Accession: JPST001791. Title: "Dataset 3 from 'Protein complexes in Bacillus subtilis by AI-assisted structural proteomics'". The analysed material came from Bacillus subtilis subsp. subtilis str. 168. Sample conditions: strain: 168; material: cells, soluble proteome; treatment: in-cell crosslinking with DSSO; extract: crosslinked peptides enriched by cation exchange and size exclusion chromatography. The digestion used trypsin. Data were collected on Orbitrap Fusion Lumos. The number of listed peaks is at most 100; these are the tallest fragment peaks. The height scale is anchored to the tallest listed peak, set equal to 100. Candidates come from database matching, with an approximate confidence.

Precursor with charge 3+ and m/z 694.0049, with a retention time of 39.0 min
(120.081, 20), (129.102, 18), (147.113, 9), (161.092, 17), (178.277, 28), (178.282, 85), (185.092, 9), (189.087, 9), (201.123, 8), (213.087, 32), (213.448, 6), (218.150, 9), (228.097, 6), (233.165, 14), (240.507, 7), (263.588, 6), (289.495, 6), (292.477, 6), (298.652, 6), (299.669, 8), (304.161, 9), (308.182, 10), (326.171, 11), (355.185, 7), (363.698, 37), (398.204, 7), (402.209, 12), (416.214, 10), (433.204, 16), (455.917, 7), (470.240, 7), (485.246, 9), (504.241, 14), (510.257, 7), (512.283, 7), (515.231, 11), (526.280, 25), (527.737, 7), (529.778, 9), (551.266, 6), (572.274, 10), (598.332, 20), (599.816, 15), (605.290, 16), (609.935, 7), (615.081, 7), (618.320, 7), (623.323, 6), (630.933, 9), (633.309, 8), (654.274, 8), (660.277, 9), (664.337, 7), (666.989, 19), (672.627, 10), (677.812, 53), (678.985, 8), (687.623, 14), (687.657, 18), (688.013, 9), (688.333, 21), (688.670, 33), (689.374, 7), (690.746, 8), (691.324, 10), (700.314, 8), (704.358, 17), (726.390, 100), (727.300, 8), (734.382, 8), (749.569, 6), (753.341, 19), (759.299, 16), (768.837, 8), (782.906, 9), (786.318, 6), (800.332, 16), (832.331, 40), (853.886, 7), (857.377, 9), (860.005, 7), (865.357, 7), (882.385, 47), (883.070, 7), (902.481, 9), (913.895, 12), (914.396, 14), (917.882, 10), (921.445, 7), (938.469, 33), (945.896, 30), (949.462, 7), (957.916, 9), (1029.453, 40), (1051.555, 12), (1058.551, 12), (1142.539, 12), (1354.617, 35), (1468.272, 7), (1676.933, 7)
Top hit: GVRGDIQPDLFENEYEAK
Conf.: 0.99
PTMs: none; Precursor mass error: +0.9 ppm; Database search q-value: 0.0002; Species: Bacillus subtilis
Peak annotations: Imm-F at 120.081 | a2 at 129.102 | y1 at 147.113 | int. PD-CO at 185.092 | y2-NH3 at 201.123 | int. PD at 213.087 | y2 at 218.150 | b6²⁺ at 299.669 | int. PDL at 326.171 | b7-NH3²⁺ at 355.185 | b7²⁺ at 363.698 | b5 at 485.246 | y4 at 510.257 | y8²⁺ at 515.231 | b10²⁺ at 526.280 | b6 at 598.332 | b11²⁺ at 599.816 | b12²⁺ at 664.337 | y11²⁺ at 677.812 | precursor-NH3³⁺ at 688.333 | precursor-NH3³⁺ isotope at 688.670 | b7 at 726.390 | y6 at 753.341 | y7-NH3 at 865.357 | y7 at 882.385 | b9-NH3 at 921.445 | b9 at 938.469 | y8 at 1029.453 | b10 at 1051.555 | y9 at 1142.539 | y11 at 1354.617